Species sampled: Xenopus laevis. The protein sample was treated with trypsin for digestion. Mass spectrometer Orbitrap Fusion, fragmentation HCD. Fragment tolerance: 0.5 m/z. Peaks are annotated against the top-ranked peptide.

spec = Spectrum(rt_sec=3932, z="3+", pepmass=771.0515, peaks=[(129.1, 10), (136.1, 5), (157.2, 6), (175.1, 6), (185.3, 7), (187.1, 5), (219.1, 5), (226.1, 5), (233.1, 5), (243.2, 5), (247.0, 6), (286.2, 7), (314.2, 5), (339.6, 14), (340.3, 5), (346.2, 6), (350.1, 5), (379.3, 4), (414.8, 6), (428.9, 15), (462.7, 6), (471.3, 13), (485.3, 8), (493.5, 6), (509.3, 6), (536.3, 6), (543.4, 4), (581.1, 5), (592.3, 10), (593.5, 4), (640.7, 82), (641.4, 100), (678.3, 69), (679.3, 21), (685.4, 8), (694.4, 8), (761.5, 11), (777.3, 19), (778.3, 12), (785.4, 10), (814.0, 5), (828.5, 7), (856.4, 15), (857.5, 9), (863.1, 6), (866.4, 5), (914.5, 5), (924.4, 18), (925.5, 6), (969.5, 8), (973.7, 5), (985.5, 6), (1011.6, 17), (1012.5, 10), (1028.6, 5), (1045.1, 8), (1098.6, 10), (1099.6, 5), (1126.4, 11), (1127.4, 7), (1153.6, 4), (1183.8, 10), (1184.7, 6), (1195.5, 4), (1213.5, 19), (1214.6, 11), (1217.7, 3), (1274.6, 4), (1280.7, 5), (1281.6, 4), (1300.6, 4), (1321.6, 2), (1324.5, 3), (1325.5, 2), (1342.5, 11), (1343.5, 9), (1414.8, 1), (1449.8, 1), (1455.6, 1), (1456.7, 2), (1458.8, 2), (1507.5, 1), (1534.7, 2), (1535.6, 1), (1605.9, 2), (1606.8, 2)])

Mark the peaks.
175.1 y1, 581.1 y4, 678.3 y5, 339.6 y5 2+, 777.3 y6, 924.4 y7, 462.7 y7 2+, 1011.6 y8, 1126.4 y9, 1213.5 y10, 1342.5 y11, 1455.6 y12, 286.2 b2, 543.4 b4, 785.4 b6, 856.4 b7, 428.9 b7 2+, 969.5 b8, 485.3 b8 2+, 1098.6 b9, 1300.6 b11, 694.4 b12 2+, 1534.7 b13, 1195.5 y10-H2O, 1324.5 y11-H2O, 685.4 b12-H2O 2+, 129.1 a1, 679.3 y5 isotope, 778.3 y6 isotope, 857.5 b7 isotope, 925.5 y7 isotope, 1012.5 y8 isotope, 1099.6 b9 isotope, 1127.4 y9 isotope, 1214.6 y10 isotope, 1325.5 y11-H2O isotope, 1343.5 y11 isotope, 1535.6 b13 isotope

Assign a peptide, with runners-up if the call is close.
#1 REKEIEAIESDSFVPQMFR - 0.99